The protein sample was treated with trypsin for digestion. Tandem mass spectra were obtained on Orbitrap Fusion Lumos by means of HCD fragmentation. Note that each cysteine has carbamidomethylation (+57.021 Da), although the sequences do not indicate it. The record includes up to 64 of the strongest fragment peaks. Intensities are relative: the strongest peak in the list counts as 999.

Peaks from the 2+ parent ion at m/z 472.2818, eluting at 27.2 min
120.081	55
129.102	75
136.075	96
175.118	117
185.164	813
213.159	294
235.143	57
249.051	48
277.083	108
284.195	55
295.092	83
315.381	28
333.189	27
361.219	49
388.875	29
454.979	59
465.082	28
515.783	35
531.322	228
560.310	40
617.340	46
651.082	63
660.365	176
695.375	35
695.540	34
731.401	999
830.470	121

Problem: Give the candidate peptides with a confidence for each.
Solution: IVAEGLSVR
Conf.: almost certain

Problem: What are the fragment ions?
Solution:
731.401 y7+
185.164 a2+
213.159 b2+
531.322 y5+
660.365 y6+
830.470 y8+
175.118 y1+
284.195 b3+
361.219 y3+

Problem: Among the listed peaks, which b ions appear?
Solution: b2 and b3.

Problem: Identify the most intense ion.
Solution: The annotation at m/z 731.401 is y7+, which stands for the last 7 residues (AEGLSVR), charge 1+.

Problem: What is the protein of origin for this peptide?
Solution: Chromosome-partitioning protein parB (parB, I7GC04), residues 266 to 274.